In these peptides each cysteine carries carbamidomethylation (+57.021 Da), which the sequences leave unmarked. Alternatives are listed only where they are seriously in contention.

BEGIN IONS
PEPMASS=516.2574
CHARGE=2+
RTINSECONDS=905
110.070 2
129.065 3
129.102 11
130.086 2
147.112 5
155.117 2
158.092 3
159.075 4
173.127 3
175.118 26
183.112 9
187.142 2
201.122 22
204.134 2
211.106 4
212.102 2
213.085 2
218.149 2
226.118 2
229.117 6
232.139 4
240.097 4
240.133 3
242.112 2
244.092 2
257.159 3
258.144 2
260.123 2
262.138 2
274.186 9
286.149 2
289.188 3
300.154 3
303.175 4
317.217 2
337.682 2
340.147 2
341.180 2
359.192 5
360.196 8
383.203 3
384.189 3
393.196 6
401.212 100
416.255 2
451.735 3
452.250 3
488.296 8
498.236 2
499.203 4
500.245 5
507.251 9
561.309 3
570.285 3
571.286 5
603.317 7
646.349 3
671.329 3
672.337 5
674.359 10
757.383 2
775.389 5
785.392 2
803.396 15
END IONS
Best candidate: EVEADKQGR
Est. probability: 0.95
Modified residues: none
Monoisotopic mass: 1030.5043 Da
Mass error: -4.0 ppm
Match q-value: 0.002
Fragment annotation: 158.092 (y1-NH3), 175.118 (y1), 201.122 (a2), 211.106 (b2-H2O), 229.117 (b2), 232.139 (y2), 300.154 (int(VEA)), 337.682 (y6 2+), 340.147 (b3-H2O), 360.196 (y3), 393.196 (y7-H2O 2+), 451.735 (y8 2+), 488.296 (y4), 507.251 (precursor-H2O 2+), 603.317 (y5), 674.359 (y6), 785.392 (y7-H2O), 803.396 (y7)

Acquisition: The protease used was trypsin. Data were collected with HCD fragmentation on Orbitrap Exploris 480.